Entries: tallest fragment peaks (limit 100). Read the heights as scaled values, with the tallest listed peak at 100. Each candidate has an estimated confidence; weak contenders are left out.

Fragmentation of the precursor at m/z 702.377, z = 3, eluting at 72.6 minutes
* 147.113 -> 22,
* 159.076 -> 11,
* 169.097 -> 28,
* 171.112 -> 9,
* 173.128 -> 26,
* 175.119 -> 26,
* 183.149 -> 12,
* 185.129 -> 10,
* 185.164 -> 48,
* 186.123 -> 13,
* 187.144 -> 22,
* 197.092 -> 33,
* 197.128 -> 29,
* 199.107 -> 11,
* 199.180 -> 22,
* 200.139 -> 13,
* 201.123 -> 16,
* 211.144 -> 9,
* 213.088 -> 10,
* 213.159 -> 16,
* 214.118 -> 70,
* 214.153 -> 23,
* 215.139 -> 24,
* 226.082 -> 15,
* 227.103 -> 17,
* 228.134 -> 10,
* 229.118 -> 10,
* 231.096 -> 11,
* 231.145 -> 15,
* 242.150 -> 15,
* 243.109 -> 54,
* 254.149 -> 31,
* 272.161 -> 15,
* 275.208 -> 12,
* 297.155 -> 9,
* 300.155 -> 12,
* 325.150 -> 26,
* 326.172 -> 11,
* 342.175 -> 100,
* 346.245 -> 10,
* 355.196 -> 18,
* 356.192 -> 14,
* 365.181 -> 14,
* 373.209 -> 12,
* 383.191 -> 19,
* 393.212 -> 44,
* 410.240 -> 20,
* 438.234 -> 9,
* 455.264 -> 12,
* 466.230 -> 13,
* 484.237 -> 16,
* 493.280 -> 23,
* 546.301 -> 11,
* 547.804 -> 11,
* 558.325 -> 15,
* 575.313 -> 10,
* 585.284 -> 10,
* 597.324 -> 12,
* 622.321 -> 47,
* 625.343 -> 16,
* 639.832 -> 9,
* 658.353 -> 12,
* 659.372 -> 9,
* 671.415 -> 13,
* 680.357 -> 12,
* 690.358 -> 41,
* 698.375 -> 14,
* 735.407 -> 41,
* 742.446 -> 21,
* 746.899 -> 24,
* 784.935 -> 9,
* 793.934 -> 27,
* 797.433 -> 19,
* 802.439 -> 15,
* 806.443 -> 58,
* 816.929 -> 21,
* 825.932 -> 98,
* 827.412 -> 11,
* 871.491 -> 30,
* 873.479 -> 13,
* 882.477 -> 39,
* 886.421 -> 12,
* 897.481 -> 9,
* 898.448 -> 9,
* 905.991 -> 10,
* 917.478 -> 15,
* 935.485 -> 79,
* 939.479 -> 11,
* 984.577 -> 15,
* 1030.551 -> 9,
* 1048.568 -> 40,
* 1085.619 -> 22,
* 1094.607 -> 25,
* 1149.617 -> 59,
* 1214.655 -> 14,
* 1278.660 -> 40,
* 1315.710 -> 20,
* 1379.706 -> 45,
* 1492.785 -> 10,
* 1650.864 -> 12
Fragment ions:
  147.113 y1 +K
  275.208 y2 +K
  346.245 y3 +A
  493.280 y4 +M[+15.9949]
  622.321 y5 +E
  735.407 y6 +I
  806.443 y7 +A
  935.485 y8 +E
  1048.568 y9 +L
  1149.617 y10 +T
  575.313 y10^2
  1278.660 y11 +E
  639.832 y11^2
  1379.706 y12 +T
  690.358 y12^2
  1492.785 y13 +L
  746.899 y13^2
  1650.864 y15 +GT
  825.932 y15^2
  882.477 y16^2 +I
  214.118 b2 +VN
  342.175 b3 +Q
  455.264 b4 +I
  558.325 y5-CH4SO
  742.446 y7-CH4SO
  871.491 y8-CH4SO
  917.478 y8-H2O
  984.577 y9-CH4SO
  1030.551 y9-H2O
  1085.619 y10-CH4SO
  1214.655 y11-CH4SO
  1315.710 y12-CH4SO
  793.934 y15-CH4SO^2
  816.929 y15-H2O^2
  197.092 b2-NH3
  325.150 b3-NH3
  438.234 b4-NH3
  939.479 b9-NH3
  186.123 a2
  159.076 internal-GT
  171.112 internal-IG
  185.129 internal-AI
  187.144 internal-TL-CO
  197.128 internal-TL-H2O
  200.139 internal-AK
  213.088 internal-TE-H2O
  214.153 internal-QI-CO
  215.139 internal-TL
  231.096 internal-TE
  242.150 internal-QI
  243.109 internal-NQ
  254.149 internal-IGT-H2O
  272.161 internal-IGT
  356.192 internal-NQI
  373.209 internal-GTLT
Candidate peptides:
1) VNQIGTLTETLEAIEM[+15.9949]AKK (prob. 99%)
Modifications: oxidation on M16; Calculated mass: 2104.1086 Da; Matched intensity: 68%; Bond coverage: 16 of 18; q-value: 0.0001; Neutral mass: 2104.109 Da; Order taken from the database: V1-N2, G5-T6

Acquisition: The biological material was derived from Moorella thermoacetica ATCC 39073. Sample details: strain: ATCC 39073; material: spores; treatment: sporulation at 55 °C; medium: meat liver agar; extract: total spore protein extract. The sample was digested using trypsin. Spectra from Exactive Plus, fragmentation method HCD.